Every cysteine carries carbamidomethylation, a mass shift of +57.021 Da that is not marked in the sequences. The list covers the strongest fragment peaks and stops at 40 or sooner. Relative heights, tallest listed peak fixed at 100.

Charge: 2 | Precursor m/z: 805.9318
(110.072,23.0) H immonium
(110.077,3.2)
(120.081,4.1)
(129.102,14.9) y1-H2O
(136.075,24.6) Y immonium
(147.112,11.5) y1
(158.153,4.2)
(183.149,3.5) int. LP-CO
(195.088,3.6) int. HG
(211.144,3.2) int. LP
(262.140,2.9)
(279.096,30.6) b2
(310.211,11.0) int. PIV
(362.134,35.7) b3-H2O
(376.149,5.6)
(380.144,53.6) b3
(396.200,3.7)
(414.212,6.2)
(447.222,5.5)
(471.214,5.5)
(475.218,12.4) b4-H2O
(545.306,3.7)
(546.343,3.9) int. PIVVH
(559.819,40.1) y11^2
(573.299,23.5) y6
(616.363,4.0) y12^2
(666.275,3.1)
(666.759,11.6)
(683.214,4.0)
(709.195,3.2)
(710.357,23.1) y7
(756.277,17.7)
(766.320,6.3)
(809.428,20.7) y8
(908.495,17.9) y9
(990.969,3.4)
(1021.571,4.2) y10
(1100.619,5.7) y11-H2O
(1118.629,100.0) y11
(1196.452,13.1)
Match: YDTLPIVVHGNGPTK (0.99)
Elemental formula: C73H115N19O22
Theoretical neutral mass: 1609.8464 Da
Precursor mass error: +1.6 ppm
Matched intensity: 81%
Cleavages seen: 9 of 14
Protein: Multifunctional procollagen lysine hydroxylase and glycosyltransferase LH3 (PLOD3, O60568)
Location: 245-259
Organism: Homo sapiens
Observed mass: 1609.849 Da
Residues whose order the peaks leave open: Y1-D2, G10-T14

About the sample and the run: The sample material stems from Homo sapiens. Fragmentation: HCD.